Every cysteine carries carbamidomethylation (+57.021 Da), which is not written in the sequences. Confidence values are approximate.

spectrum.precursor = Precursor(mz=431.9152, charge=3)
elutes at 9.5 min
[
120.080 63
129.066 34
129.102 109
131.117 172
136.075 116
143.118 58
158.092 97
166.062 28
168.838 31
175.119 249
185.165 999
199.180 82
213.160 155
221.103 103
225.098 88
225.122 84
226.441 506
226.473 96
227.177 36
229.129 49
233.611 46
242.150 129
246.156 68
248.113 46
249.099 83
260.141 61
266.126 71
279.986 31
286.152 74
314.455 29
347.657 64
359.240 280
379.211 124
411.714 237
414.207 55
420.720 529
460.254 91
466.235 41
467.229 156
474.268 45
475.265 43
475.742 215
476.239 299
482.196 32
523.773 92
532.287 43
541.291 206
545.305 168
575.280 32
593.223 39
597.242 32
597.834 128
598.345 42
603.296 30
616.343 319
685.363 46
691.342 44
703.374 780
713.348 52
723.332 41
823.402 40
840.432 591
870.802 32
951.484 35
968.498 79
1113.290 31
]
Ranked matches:
* VILQHSAADIAR (prob. 99%)
Modified residues: none
Theoretical neutral mass: 1292.7201 Da
Precursor mass error: +2.8 ppm
Backbone bonds with an ion: 11 of 11
Protein: Laminin subunit beta-1 (LAMB1, P07942)
Species: Homo sapiens
Observed mass: 1292.724 Da
Peptide ends: one end was not made by the enzyme
Residues whose order the peaks leave open: none
Annotated peaks: 175.119 [y1] | 246.156 [y2] | 359.240 [y3] | 474.268 [y4] | 545.305 [y5] | 616.343 [y6] | 703.374 [y7] | 840.432 [y8] | 420.720 [y8^2] | 968.498 [y9] | 541.291 [y10^2] | 597.834 [y11^2] | 213.160 [b2] | 158.092 [y1-NH3] | 229.129 [y2-NH3] | 685.363 [y7-H2O] | 823.402 [y8-NH3] | 411.714 [y8-H2O^2] | 475.742 [y9-H2O^2] | 476.239 [y9-NH3^2] | 532.287 [y10-H2O^2] | 185.165 [a2] | 199.180 [int(IL-CO)] | 225.098 [int(HS)] | 227.177 [int(IL)] | 242.150 [int(LQ)] | 266.126 [int(QH)] | 379.211 [int(LQH)]

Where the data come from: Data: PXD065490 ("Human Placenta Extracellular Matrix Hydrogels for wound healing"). The sample analysed here came from Homo sapiens. Conditions of this sample: material: decellularized placental extracellular matrix. The proteins were cleaved with trypsin. The instrument in this experiment was Orbitrap Exploris 480.